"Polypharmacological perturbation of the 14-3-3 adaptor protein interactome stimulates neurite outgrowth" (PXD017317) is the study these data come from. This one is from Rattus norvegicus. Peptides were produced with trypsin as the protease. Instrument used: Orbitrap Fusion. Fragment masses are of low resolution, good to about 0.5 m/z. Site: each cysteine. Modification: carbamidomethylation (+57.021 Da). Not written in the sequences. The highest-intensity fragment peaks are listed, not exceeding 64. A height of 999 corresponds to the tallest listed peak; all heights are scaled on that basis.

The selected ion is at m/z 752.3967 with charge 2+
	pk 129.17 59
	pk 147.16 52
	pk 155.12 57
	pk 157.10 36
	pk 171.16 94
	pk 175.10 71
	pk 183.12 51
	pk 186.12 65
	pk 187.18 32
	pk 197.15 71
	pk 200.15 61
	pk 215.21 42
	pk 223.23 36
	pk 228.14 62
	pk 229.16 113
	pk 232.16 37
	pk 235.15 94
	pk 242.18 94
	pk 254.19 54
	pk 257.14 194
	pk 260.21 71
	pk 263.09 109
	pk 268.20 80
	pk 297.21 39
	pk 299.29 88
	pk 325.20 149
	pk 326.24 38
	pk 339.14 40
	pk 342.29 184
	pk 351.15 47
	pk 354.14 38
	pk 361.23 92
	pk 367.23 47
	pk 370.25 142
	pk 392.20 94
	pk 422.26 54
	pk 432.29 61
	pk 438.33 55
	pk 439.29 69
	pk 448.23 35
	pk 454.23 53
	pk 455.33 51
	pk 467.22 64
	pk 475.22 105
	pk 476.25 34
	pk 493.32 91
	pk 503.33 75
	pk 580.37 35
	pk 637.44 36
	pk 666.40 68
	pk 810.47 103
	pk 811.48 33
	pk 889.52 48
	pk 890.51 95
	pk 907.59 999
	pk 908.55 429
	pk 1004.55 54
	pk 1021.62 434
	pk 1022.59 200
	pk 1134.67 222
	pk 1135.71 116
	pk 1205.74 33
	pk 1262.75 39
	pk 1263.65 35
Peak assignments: 175.10 = y1; 232.16 = y2; 432.29 = y4; 503.33 = y5; 666.40 = y6; 810.47 = y8; 907.59 = y9; 1021.62 = y10; 1134.67 = y11; 1205.74 = y12; 1262.75 = y13; 171.16 = b2; 242.18 = b3; 299.29 = b4; 370.25 = b5; 157.10 = y1-H2O; 215.21 = y2-NH3; 889.52 = y9-H2O; 890.51 = y9-NH3; 1004.55 = y10-NH3; 580.37 = b7-NH3; 342.29 = a5; 811.48 = y8 13C; 908.55 = y9 13C; 1022.59 = y10 13C; 1135.71 = y11 13C; 1263.65 = y13 13C
Potential peptides:
1) LGAGALNPGSYASLGR, firm, 99%
Modifications: none; Molecular formula: C65H106N20O21; Mass error: -3.5 ppm; Species: Rattus norvegicus; Measured neutral mass: 1502.779 Da